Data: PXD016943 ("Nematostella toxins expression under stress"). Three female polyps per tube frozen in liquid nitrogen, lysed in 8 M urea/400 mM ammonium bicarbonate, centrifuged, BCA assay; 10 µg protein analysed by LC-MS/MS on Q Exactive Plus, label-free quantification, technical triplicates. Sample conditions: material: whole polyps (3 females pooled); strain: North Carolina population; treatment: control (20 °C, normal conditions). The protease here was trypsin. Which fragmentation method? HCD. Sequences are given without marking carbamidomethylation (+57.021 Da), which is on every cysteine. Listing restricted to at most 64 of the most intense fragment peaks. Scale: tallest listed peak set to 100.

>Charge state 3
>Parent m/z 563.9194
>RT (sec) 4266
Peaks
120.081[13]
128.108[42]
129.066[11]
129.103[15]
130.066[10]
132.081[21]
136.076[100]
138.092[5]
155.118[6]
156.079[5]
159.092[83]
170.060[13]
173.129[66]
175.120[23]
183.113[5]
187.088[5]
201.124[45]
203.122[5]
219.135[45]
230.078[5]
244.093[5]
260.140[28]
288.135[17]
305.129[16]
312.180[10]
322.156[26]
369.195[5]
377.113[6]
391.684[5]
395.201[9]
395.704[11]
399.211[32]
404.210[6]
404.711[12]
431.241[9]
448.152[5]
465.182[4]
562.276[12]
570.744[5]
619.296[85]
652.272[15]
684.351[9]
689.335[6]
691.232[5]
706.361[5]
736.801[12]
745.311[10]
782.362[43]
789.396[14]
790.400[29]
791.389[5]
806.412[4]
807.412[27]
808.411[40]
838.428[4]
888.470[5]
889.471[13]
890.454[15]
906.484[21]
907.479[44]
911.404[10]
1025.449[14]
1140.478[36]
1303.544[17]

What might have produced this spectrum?
VTWYDNEYGYSHR
Probability: 99%
Other possibilities: n/a

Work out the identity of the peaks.
imm(Y) 136.076, imm(W) 159.092, a2 173.129, y1 175.120, b2-H2O 183.113, b2 201.124, int(DN) 230.078, int(NE) 244.093, int(TW-CO) 260.140, int(TW) 288.135, y2 312.180, b3-H2O 369.195, y6^2+ 391.684, y3 399.211, int(WYD) 465.182, y4 562.276, y9^2+ 570.744, y5 619.296, y10^2+ 652.272, y11-NH3^2+ 736.801, y11^2+ 745.311, y6 782.362, y7 911.404, y8 1025.449, y9 1140.478, y10 1303.544

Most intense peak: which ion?
The peak at m/z 136.076 is imm(Y): the immonium ion of tyrosine.